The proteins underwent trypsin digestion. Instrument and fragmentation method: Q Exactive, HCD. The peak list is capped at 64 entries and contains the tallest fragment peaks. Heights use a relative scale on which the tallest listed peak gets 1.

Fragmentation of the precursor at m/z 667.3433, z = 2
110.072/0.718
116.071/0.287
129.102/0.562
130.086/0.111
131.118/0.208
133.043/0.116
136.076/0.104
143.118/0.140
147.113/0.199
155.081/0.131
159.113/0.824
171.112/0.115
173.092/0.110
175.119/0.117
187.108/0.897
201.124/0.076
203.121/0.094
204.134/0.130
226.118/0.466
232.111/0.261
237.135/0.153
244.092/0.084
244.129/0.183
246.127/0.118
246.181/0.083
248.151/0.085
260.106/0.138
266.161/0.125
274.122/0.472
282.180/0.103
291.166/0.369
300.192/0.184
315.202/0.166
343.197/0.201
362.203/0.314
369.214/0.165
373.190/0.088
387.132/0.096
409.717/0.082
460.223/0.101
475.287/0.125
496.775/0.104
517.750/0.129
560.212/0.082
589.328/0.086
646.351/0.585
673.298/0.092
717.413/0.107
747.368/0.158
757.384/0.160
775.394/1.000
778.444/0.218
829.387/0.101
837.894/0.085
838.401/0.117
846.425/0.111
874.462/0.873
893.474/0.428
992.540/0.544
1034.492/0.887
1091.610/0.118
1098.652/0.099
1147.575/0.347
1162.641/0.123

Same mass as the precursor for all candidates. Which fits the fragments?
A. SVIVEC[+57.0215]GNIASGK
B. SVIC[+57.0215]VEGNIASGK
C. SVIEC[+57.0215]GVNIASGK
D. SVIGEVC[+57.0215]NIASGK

B, namely SVIC[+57.0215]VEGNIASGK. The matched b and y ions number 12 for A, 15 for B, 11 for C and 11 for D.

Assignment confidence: 99%
Fragment matches: 129.102 is y1-H2O, 130.086 is y1-NH3, 133.043 is Imm-C(cam), 147.113 is y1, 159.113 is a2, 187.108 is b2, 204.134 is y2, 232.111 is C[+57.0215]V-CO internal, 246.127 is IC[+57.0215]-CO internal, 260.106 is C[+57.0215]V internal, 274.122 is IC[+57.0215] internal, 282.180 is b3-H2O, 291.166 is y3, 300.192 is b3, 362.203 is y4, 373.190 is VIC[+57.0215] internal, 460.223 is b4, 475.287 is y5, 517.750 is y10++, 589.328 is y6, 646.351 is y7, 757.384 is y8-H2O, 775.394 is y8, 874.462 is y9, 1034.492 is y10, 1147.575 is y11